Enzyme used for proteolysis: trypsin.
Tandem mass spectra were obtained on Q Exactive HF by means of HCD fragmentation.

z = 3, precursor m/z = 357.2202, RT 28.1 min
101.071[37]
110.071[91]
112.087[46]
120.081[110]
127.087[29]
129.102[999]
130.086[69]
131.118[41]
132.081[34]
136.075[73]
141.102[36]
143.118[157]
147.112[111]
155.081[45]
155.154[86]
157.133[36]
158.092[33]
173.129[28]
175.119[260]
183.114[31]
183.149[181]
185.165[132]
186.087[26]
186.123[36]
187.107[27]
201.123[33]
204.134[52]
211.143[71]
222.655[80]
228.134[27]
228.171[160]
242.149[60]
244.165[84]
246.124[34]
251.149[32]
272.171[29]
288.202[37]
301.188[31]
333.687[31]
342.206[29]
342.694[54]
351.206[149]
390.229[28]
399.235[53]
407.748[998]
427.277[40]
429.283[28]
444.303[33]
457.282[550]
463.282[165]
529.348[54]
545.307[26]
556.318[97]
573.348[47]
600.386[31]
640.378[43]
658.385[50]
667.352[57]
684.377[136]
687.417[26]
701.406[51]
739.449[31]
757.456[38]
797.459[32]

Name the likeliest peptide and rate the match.
[Carbamidomethyl]-VVLQELRR
Assignment confidence: probable, 90%
Other candidates: none close

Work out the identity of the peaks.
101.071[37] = Q immonium
110.071[91] = ?
112.087[46] = R-NH3 immonium
120.081[110] = ?
127.087[29] = ?
129.102[999] = a_1
130.086[69] = ?
131.118[41] = ?
132.081[34] = ?
136.075[73] = ?
141.102[36] = ?
143.118[157] = ?
147.112[111] = ?
155.081[45] = ?
155.154[86] = ?
157.133[36] = ?
158.092[33] = y_1-NH3
173.129[28] = ?
175.119[260] = y_1
183.114[31] = ?
183.149[181] = ?
185.165[132] = ?
186.087[26] = ?
186.123[36] = ?
187.107[27] = ?
201.123[33] = ?
204.134[52] = ?
211.143[71] = ?
222.655[80] = y_3^2
228.134[27] = ?
228.171[160] = a_2
242.149[60] = int. LQ
244.165[84] = ?
246.124[34] = ?
251.149[32] = ?
272.171[29] = ?
288.202[37] = ?
301.188[31] = ?
333.687[31] = ?
342.206[29] = ?
342.694[54] = y_5-NH3^2
351.206[149] = y_5^2
390.229[28] = ?
399.235[53] = y_6-NH3^2
407.748[998] = y_6^2
427.277[40] = y_3-NH3
429.283[28] = ?
444.303[33] = y_3
457.282[550] = y_7^2
463.282[165] = ?
529.348[54] = ?
545.307[26] = ?
556.318[97] = y_4-NH3
573.348[47] = y_4
600.386[31] = ?
640.378[43] = ?
658.385[50] = ?
667.352[57] = ?
684.377[136] = y_5-NH3
687.417[26] = ?
701.406[51] = y_5
739.449[31] = ?
757.456[38] = ?
797.459[32] = y_6-NH3